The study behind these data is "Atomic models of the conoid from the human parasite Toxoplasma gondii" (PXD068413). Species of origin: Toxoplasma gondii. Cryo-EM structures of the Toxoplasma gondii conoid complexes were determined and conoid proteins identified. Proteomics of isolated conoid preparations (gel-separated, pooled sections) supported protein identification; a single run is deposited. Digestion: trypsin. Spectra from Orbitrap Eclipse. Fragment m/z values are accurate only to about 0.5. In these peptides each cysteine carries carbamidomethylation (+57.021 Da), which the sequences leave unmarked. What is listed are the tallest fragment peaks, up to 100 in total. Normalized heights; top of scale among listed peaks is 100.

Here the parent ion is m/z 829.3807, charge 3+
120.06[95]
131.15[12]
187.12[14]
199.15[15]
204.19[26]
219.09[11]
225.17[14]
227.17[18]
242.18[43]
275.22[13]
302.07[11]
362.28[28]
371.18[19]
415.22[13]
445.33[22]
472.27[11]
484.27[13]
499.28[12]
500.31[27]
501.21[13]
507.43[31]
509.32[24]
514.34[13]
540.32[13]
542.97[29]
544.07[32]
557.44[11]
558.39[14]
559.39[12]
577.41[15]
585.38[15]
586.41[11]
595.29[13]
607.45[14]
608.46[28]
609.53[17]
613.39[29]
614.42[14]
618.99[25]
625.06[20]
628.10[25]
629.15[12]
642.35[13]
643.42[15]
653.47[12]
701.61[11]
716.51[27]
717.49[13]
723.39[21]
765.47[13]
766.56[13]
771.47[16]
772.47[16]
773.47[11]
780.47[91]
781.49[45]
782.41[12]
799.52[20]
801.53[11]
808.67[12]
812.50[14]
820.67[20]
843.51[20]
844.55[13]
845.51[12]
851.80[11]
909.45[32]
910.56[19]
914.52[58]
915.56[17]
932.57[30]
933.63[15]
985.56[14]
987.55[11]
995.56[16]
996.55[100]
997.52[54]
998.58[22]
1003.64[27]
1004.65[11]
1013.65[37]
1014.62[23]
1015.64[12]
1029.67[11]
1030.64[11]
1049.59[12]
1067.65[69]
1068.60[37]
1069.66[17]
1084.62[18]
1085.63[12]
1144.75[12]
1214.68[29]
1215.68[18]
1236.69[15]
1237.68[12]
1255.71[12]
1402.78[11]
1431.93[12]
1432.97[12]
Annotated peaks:
y2 204.19
y3 275.22
y4 362.28
y5 509.32
y6 608.46
y7 723.39
y8 780.47
y9 909.45
y10 996.55
y11 1067.65
y12 1214.68
b2 242.18
b4 500.31
b5 613.39
b7 799.52
b8 914.52
b9 1013.65
b9++ 507.43
b10 1084.62
b9-H2O 995.56
b12-H2O++ 628.10
a5 585.38
a7 771.47
y11-H2O or y21-H2O++ 1049.59
y14 or b13-NH3 1402.78
imm. F 120.06
b5 13C 614.42
y8 13C 781.49
y9 13C 910.56
b8 13C 915.56
y10 13C 997.52
b9 13C 1014.62
y11 13C 1068.60
b10 13C 1085.63
y12 13C 1215.68
Plausible peptides:
1. LQEELGEDVASTFASEGDVM[+15.9949]SAGK (confident)
Formula: C103H164N26O43S; Theoretical neutral mass: 2485.1166 Da; Precursor mass error: +1.5 ppm; Share of listed intensity explained: 54%; Bonds covered: 18 of 23; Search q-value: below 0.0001; Taxon: Toxoplasma gondii; Neutral mass: 2485.120 Da; Residues the ladder does not order: L1-Q2, G6-E7, S11-T12, G23-K24